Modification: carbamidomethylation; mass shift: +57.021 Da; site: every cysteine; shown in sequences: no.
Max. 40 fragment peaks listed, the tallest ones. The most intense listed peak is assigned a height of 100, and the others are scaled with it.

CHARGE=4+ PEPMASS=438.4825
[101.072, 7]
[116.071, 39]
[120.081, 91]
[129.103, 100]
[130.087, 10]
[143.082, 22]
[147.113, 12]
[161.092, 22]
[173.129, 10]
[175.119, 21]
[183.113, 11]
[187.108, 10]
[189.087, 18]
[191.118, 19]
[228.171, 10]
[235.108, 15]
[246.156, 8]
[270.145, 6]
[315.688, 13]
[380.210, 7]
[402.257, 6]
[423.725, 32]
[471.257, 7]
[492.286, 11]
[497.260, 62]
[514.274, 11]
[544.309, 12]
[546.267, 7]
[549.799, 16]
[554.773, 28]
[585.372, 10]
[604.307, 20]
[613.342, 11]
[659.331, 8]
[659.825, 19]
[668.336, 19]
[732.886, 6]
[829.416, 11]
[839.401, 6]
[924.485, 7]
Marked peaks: 120.081 = imm F | 497.260 = y8^2+ | 423.725 = y7^2+ | 554.773 = y9^2+ | 161.092 = a2 | 175.119 = y1 | 604.307 = y10^2+ | 668.336 = y11^2+ | 659.825 = y11-NH3^2+ | 189.087 = b2 | 235.108 = int(FS) | 315.688 = y5^2+ | 544.309 = b5 | 613.342 = y5-NH3 | 514.274 = y4-NH3 | 829.416 = y7-NH3 | 228.171 = int(VK) | 659.331 = y11-H2O^2+ | 246.156 = y2 | 101.072 = imm Q | 471.257 = int(KQVD) | 380.210 = y6^2+ | 270.145 = b3-H2O | 402.257 = y3
Hits:
  STVKQVDFSEVERAR [0.99]
Modified residues: none | Bond coverage: 11 of 14 | From protein: Plasminogen activator inhibitor 1 (SERPINE1, P05121) | Taxon: Homo sapiens | Precursor neutral mass: 1749.901 Da | Residues the ladder does not order: S1-T2, V3-K4, V11-E12

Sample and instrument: Taxon: Homo sapiens. Sample conditions: strain: HUVEC (primary human umbilical vein endothelial cells); material: cell culture supernatant (secretome); treatment: interleukin-1 beta; method: shotgun LC-MS/MS, Q Exactive. The digestion used trypsin. Method used for fragmentation: HCD.